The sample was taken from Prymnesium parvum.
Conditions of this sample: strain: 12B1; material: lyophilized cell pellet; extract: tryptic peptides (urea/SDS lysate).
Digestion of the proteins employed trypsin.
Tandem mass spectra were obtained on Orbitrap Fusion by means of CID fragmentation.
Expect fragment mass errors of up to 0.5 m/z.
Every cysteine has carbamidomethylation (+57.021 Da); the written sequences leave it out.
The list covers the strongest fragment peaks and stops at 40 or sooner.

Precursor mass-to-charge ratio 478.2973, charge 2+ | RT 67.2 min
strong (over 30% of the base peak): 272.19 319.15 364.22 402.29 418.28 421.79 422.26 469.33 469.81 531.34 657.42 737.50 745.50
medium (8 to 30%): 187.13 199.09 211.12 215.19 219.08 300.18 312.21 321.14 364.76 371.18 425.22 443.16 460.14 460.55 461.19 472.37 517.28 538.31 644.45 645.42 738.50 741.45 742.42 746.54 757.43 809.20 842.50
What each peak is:
* 319.15 = y3
* 418.28 = y4
* 531.34 = y5
* 644.45 = y6
* 745.50 = y7
* 842.50 = y8
* 421.79 = y8++
* 211.12 = b2
* 312.21 = b3
* 425.22 = b4
* 538.31 = b5
* 215.19 = y2-NH3
* 469.33 = parent-H2O++
* 746.54 = y7 iso1
Interpretation: IPTLIVSGR, confident
Molecular formula: C43H78N12O12
Precursor error: -6.4 ppm
Share of listed intensity explained: 46%
Bonds covered: 6 of 8
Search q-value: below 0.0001
Protein's organism: Prymnesium parvum
Measured neutral mass: 954.580 Da